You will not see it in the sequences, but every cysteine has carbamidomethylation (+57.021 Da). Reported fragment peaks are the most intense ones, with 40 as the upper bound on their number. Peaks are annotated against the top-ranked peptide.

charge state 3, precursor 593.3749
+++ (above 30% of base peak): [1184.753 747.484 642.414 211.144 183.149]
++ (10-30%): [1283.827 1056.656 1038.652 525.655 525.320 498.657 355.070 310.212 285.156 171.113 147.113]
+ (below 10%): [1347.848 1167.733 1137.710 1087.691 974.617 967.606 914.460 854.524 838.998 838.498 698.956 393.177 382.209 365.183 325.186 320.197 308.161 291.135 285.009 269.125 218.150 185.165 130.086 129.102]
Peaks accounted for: y1 +K at 147.11, y2 +A at 218.15, y6 at 747.48, y8 +NI at 974.62, y9 +L at 1087.69, y10 +P at 1184.75, y11 +V at 1283.83, y11(2+) at 642.41, y12(2+) +I at 698.96, y13(3+) +P at 498.66, b2 +LG at 171.11, b3 +N at 285.16, b4 +P at 382.21, y1-H2O at 129.10, y1-NH3 at 130.09, y10-NH3 at 1167.73, b4-NH3 at 365.18, internal PI-CO at 183.15, internal PI at 211.14, internal GNP at 269.13, internal PIV at 310.21, internal NPI at 325.19
Putative peptide: LGNPIVPLNIRLFLAK [0.99]
PTMs: none; Theoretical neutral mass: 1777.0978 Da; Precursor mass error: +2.8 ppm; Backbone bonds with an ion: 10 of 15; Protein's organism: Homo sapiens; Measured neutral mass: 1777.103 Da; Residues whose order the peaks leave open: L1-G2, N9-I10, R11-L14

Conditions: Taxonomy: Homo sapiens. Sample conditions: strain: U2OS; treatment: hydroxyurea; time: 2 h; extract: His10-SUMO-2 conjugate purification (denaturing). The digest was prepared with trypsin. MS2 fragmentation method: HCD.